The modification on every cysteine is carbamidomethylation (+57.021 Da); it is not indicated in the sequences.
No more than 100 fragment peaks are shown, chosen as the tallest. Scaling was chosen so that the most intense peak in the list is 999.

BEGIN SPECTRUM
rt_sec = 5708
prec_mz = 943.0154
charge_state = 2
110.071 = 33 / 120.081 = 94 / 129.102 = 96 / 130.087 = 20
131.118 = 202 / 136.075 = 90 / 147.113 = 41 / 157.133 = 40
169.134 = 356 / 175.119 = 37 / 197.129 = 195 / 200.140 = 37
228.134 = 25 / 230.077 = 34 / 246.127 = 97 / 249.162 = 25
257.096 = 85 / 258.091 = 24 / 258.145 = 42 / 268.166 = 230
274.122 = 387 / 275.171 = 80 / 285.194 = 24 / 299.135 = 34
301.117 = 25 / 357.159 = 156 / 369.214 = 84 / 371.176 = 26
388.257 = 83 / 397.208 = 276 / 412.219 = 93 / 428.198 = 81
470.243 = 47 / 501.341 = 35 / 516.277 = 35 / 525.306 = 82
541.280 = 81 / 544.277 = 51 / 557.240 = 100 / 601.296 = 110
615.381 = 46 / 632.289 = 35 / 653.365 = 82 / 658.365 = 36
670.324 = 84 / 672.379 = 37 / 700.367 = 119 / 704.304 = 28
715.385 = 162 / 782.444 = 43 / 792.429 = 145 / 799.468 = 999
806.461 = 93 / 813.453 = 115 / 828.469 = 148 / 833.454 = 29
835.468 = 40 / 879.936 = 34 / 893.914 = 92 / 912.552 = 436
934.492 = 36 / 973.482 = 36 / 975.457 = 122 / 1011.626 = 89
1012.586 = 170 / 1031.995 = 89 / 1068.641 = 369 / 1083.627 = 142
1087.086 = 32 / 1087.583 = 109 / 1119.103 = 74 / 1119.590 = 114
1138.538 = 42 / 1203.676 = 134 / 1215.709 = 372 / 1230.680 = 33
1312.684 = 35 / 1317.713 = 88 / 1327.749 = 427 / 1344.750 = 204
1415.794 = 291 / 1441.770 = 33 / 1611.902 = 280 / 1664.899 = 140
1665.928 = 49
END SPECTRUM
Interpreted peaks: 120.081: immonium F, 129.102: y(1)-18, 130.087: y(1)-17, 147.113: y(1), 169.134: internal-PV-28, 197.129: internal-PV, 200.140: internal-NL-28, 228.134: internal-NL, 246.127: a(2), 258.091: internal-CP, 258.145: y(2)-17, 268.166: internal-PVA, 274.122: b(2), 275.171: y(2), 299.135: internal-PSN, 357.159: internal-CPV, 371.176: b(3), 388.257: y(3), 397.208: internal-PVAE, 412.219: internal-LPSN, 428.198: internal-CPVA, 470.243: b(4), 501.341: y(4), 525.306: internal-PSNLL, 541.280: b(5), 544.277: internal-PVAEF, 601.296: internal-PVAEFG, 615.381: y(5), 653.365: internal-PSNLLQ, 670.324: b(6), 782.444: y(7)-17, 799.468: y(7), 806.461: y(15)^2, 912.552: y(8), 973.482: b(9), 1011.626: y(9), 1068.641: y(10), 1215.709: y(11), 1344.750: y(12), 1415.794: y(13), 1611.902: y(15)
ID: ICPVAEFGVLPSNLLQK
Posterior probability: 0.99
Molecular formula: C86H141N21O24S; Theoretical neutral mass: 1884.0179 Da; Bonds covered: 14 of 16; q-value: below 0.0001; Measured neutral mass: 1884.016 Da; Order taken from the database: I1-C2, P11-S12

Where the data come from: The sample comes from Solanum lycopersicum. The sample was digested using trypsin. Run on Q Exactive.